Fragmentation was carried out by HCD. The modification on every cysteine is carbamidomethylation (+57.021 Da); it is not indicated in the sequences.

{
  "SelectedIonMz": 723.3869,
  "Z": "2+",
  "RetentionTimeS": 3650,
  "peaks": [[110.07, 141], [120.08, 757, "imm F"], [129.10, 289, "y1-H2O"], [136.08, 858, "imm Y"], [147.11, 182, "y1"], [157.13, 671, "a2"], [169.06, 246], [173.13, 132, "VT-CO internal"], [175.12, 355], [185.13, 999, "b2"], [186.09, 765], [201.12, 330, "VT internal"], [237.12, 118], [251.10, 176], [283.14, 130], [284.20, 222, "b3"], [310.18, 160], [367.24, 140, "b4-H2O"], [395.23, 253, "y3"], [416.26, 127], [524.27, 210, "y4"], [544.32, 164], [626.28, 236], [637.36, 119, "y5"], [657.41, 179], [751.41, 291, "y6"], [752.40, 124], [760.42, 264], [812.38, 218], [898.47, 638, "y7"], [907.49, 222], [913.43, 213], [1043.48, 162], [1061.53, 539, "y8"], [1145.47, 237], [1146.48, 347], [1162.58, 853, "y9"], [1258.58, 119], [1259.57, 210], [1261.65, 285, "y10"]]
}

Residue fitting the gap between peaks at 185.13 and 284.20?
The step is 99.07; valine (V) has residue mass 99.07 and matches it.

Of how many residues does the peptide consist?
Peptide length = 12 residues.

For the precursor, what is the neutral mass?
(m/z − 1.00728) × 2 = 1444.759 Da.

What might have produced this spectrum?
ALVTYFNIEFTK 99%

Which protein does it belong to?
Protein arginine N-methyltransferase 8 (PRMT8, Q9NR22), residues 306 to 317.